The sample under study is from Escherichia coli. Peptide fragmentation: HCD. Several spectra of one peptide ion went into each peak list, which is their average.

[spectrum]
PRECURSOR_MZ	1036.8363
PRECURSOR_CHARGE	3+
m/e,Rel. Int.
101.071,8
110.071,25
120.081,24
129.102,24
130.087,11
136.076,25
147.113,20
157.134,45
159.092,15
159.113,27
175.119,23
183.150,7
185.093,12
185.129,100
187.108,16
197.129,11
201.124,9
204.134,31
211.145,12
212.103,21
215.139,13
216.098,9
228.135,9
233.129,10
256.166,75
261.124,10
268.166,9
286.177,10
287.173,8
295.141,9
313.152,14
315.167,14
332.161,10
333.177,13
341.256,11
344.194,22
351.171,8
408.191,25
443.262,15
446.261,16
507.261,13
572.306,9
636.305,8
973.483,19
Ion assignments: imm(Q) (101.07); imm(H) (110.07); y_1-H2O (129.10); y_1-NH3 (130.09); y_1 (147.11); a_2 (157.13); imm(W) (159.09); b_2 (185.13); y_2-NH3 (187.11); internal IT-H2O (197.13); y_2 (204.13); internal IT (215.14); b_3 (256.17); internal AIT-H2O (268.17); internal AIT (286.18); y_3-CH4SO (287.17); y_4-CH4SO (344.19); y_3 (351.17); y_4 (408.19); y_5-CH4SO (443.26); y_5 (507.26); y_6-CH4SO (572.31); y_6 (636.31)
Peptide call: LAAITDWTAEN[+0.9840]VHHAIQATADELEVGM[+15.9949]GK (strong)
Molecular formula: C134H210N36O47S
Monoisotopic mass: 3107.4870 Da
Backbone bonds with an ion: 8 of 28
Protein match: Glutamate--tRNA ligase (gltX, P04805)
Location: 395-423
Taxon: Escherichia coli